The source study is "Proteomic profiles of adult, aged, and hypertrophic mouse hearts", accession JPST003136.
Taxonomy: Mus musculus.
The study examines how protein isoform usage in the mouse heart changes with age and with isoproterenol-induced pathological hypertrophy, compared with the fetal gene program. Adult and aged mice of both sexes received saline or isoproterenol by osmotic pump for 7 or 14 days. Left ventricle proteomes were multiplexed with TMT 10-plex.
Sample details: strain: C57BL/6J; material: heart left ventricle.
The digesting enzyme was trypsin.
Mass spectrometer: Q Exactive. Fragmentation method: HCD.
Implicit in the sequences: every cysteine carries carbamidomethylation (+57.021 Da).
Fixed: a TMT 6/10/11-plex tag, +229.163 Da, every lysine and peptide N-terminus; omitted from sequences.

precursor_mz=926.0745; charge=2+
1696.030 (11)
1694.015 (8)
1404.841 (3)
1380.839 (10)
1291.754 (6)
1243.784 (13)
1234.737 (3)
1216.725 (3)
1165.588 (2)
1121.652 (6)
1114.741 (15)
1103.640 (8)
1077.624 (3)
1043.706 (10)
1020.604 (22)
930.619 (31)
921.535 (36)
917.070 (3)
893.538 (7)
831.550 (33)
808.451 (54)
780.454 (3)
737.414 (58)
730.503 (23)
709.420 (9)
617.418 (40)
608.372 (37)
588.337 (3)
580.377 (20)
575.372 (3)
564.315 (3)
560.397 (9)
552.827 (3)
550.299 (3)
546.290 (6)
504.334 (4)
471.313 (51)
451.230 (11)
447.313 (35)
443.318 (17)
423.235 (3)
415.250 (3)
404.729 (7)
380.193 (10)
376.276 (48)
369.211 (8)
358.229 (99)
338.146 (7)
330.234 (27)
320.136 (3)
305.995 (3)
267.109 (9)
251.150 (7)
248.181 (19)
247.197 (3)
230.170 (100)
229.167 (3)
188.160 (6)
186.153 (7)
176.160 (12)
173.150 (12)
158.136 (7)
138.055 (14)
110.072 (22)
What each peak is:
376.28: y1
447.31: y2
560.40: y3
617.42: y4
730.50: y5
831.55: y6
930.62: y7
1043.71: y8
1114.74: y9
1243.78: y10
1380.84: y11
358.23: b1
471.31: b2
608.37: b3
737.41: b4
808.45: b5
921.54: b6
1020.60: b7
1121.65: b8
1234.74: b9
1291.75: b10
1404.84: b11
1103.64: b8-H2O
1216.73: b9-H2O
330.23: a1
443.32: a2
580.38: a3
709.42: a4
780.45: a5
893.54: a6
917.07: precursor-H2O 2+
251.15: LH internal
267.11: HE internal
320.14: HEA-H2O internal
338.15: HEA internal
380.19: LHE internal
451.23: LHEA internal
110.07: imm(H)
230.17: whole tag
Interpretation: QLHEAIVTLGLAK [very strong]
Elemental formula: C79[13C]8H149N19[15N]2O22
Intensity explained: 85%
Backbone bonds with an ion: 12 of 12
Protein: Leucine-rich PPR motif-containing protein, mitochondrial (Lrpprc, Q6PB66)
Residues: 806-818
Organism: Mus musculus
Neutral mass: 1850.134 Da
Stretches of unproven order: none